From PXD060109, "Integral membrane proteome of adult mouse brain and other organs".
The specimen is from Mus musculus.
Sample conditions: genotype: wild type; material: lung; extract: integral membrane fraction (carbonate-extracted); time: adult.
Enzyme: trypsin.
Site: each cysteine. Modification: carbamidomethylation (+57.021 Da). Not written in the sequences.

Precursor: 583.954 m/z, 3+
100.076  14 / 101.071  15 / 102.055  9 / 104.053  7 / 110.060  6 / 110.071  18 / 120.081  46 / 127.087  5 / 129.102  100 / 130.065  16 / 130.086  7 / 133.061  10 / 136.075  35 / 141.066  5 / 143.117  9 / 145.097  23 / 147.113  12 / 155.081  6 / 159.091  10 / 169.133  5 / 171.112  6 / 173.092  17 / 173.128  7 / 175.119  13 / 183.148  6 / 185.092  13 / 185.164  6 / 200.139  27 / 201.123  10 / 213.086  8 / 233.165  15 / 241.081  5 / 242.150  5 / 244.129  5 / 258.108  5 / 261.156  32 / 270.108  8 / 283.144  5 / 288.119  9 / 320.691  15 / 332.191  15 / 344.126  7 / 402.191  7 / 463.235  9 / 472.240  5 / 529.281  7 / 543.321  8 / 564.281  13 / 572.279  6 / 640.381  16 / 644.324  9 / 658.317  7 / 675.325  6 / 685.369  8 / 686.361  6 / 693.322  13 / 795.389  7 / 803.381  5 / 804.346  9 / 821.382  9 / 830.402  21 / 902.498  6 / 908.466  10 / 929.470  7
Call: ATDLKDWVQETMAKN 0.99
Mods: none
Chemical formula: C75H120N20O26S
Backbone bonds with an ion: 12 of 14
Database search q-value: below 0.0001
Protein: Haptoglobin (Hp, Q61646)
Residues: 333-347
Species: Mus musculus
Measured neutral mass: 1748.840 Da
Stretches of unproven order: A1-T2, K5-D6
Assignments: {"133.061": "y1", "261.156": "y2", "332.191": "y3", "463.235": "y4", "564.281": "y5", "693.322": "y6", "821.382": "y7", "675.325": "y11²⁺", "173.092": "b2", "288.119": "b3", "644.324": "b6", "830.402": "b7", "929.470": "b8", "244.129": "y2-NH3", "803.381": "y7-H2O", "804.346": "y7-NH3", "402.191": "y7-H2O²⁺", "155.081": "b2-H2O", "270.108": "b3-H2O", "145.097": "a2", "472.240": "internal DLKD", "101.071": "imm Q", "102.055": "imm E", "104.053": "imm M", "159.091": "imm W"}